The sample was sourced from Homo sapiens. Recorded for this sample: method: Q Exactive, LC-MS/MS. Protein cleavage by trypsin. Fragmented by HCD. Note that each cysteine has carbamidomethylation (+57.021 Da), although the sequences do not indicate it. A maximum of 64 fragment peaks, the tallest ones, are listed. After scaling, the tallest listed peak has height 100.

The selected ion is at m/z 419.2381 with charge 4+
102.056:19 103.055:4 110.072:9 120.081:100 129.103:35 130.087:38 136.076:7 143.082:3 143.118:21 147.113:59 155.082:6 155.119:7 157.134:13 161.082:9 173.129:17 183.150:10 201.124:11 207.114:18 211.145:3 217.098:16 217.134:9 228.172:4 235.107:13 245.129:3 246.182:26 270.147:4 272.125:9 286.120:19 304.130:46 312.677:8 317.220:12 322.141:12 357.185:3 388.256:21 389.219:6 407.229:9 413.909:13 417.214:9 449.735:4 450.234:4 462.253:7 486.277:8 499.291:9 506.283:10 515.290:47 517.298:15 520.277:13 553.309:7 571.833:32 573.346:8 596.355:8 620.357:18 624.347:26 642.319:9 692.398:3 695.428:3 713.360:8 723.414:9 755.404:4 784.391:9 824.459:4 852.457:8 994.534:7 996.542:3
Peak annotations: 147.113 = y1; 246.182 = y2; 317.220 = y3; 388.256 = y4; 517.298 = y5; 515.290 = y10^2; 571.833 = y11^2; 620.357 = y12^2; 413.909 = y12^3; 235.107 = b2; 322.141 = b3; 129.103 = y1-H2O; 130.087 = y1-NH3; 228.172 = y2-H2O; 499.291 = y5-H2O; 506.283 = y10-H2O^2; 217.098 = b2-H2O; 304.130 = b3-H2O; 417.214 = b4-H2O; 755.404 = b15-H2O^2; 207.114 = a2; 143.082 = internal AA; 173.129 = internal SL-CO; 183.150 = internal LP-CO; 201.124 = internal SL; 211.145 = internal LP; 272.125 = internal EAA; 553.309 = internal PLGRE; 624.347 = internal PLGREA; 102.056 = E immonium; 120.081 = F immonium
Sequence: FSSLPLGREAVEAAVK (secure)
Mods: none
Chemical formula: C75H124N20O23
Calculated monoisotopic mass: 1672.9148 Da
Intensity explained: 72%
Bonds covered: 10 of 15
From protein: Nicotinamide N-methyltransferase (NNMT, P40261)
Location: 211-226
Organism: Homo sapiens